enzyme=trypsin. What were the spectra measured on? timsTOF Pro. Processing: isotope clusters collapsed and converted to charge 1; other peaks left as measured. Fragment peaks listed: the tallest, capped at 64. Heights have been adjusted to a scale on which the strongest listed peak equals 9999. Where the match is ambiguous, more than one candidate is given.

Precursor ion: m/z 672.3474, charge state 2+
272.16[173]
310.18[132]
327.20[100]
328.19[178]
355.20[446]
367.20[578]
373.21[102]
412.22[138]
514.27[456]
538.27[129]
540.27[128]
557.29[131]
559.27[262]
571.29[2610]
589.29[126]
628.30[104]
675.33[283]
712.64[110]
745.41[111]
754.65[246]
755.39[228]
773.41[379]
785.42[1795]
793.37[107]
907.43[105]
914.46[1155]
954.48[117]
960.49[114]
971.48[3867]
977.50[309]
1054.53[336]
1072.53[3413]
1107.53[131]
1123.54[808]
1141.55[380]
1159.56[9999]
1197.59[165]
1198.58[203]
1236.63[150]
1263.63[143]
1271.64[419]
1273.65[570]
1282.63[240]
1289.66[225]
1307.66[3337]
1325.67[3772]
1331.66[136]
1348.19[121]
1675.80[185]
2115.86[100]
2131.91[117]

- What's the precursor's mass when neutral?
  1342.680 Da = 2 × (m/z − 1.00728).

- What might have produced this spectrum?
  ALSTGEK[+86.0368]GFGYK
Certainty: probable

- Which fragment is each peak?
  y2 310.18 | y3 367.20 | y4 514.27 | y5 571.29 | y6 785.42 | y7 914.46 | y8 971.48 | y9 1072.53 | y10 1159.56 | b3 272.16 | b4 373.21 | b6 559.27 | b7 773.41 | b9 977.50 | b11 1197.59 | y9-H2O 1054.53 | y10-H2O 1141.55 | b4-H2O 355.20 | b5-H2O 412.22 | b7-H2O 755.39 | a7 745.41

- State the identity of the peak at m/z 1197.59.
  At m/z 1197.59 the ion is b11, which denotes the first 11 residues (ALSTGEKGFGY), charge 1+.

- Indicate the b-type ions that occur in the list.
  b3, b4, b6, b7, b9 and b11.